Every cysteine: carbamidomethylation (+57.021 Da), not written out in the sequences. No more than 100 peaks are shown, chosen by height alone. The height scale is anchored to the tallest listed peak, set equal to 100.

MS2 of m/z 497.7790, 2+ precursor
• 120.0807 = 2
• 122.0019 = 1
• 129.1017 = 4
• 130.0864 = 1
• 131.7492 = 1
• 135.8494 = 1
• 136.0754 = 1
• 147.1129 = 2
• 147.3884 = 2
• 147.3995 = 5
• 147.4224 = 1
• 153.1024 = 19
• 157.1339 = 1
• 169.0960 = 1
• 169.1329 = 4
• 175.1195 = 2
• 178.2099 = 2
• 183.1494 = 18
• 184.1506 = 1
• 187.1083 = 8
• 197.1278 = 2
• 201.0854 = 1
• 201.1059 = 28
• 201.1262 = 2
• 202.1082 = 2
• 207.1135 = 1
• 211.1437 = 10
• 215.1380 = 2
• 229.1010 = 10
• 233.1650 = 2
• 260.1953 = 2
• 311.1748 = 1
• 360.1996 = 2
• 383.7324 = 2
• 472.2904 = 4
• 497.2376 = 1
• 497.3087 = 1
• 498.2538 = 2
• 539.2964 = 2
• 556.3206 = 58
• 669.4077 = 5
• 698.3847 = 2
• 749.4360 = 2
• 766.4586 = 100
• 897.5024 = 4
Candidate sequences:
* PMPLPVNAR | very strong
Modifications: none; Precursor error: +0.5 ppm; Cleavages seen: 6 of 8; From protein: RE1-silencing transcription factor-like isoform X4 (LOC113493546, A0A7E5VGK3); Neutral mass: 993.543 Da; Order not shown by the fragments: P5-V6, N7-A8
Fragment assignments: 169.1329 internal-PV-CO, 175.1195 y1, 183.1494 internal-PL-CO, 184.1506 internal-PL-CO M+1, 197.1278 internal-PV, 201.1059 a2, 202.1082 a2 M+1, 211.1437 internal-PL, 229.1010 b2, 311.1748 internal-PVN, 360.1996 y3, 383.7324 y7++, 539.2964 y5-NH3, 556.3206 y5, 669.4077 y6, 749.4360 y7-NH3, 766.4586 y7, 897.5024 y8

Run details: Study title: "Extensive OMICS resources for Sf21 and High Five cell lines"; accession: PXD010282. The study's record names Spodoptera frugiperda and Trichoplusia ni. Conditions of this sample: strain: High Five; material: cells; extract: tryptic peptides, high pH reversed-phase prefractionated; method: MaxQuant Andromeda peak list, HCD FTMS. Protein digestion was performed with trypsin. These are deconvoluted peaks, so an ion of higher charge, the precursor included, can appear at its 1+ m/z.